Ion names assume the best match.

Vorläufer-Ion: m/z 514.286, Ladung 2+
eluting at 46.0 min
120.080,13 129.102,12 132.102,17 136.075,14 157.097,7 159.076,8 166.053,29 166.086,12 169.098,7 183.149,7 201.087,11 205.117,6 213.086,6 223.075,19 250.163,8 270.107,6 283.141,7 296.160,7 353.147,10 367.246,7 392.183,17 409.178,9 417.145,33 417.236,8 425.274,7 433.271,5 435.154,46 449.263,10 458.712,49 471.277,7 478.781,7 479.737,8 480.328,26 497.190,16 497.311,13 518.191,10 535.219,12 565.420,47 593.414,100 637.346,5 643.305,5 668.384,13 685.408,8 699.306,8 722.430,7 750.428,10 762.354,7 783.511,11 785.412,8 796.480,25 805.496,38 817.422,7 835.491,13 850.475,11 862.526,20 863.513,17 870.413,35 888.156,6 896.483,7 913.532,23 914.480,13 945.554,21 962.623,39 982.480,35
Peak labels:
y1: 166.053
y2: 223.075
y4: 435.154
y7: 817.422
y8: 914.480
b3: 367.246
b4: 480.328
b5: 593.414
b7: 805.496
b8: 862.526
y2-CH4SO: 159.076
y4-H2O: 417.145
y6-H2O: 643.305
y8-CH4SO: 850.475
a2: 183.149
a5: 565.420
internal PDG: 270.107
Leading candidate: IPRLIPDGM[Oxidation] (prob. 0.70) / IPRLLPDGM[Oxidation] (prob. 0.30)
Leucine and isoleucine cannot be told apart here.
Precursor neutral mass: 1026.557 Da

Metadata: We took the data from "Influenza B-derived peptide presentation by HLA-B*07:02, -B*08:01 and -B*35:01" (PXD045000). The sample originates from Homo sapiens. Experimental condition: strain: C1R.B*07:02; material: B-lymphoblastoid cells; genotype: transfected with HLA-B*07:02; treatment: uninfected; extract: HLA class I peptides immunopurified with W6/32 antibody; fraction: pool 4. Enzyme field: none; sample not digested. Measured on Q Exactive.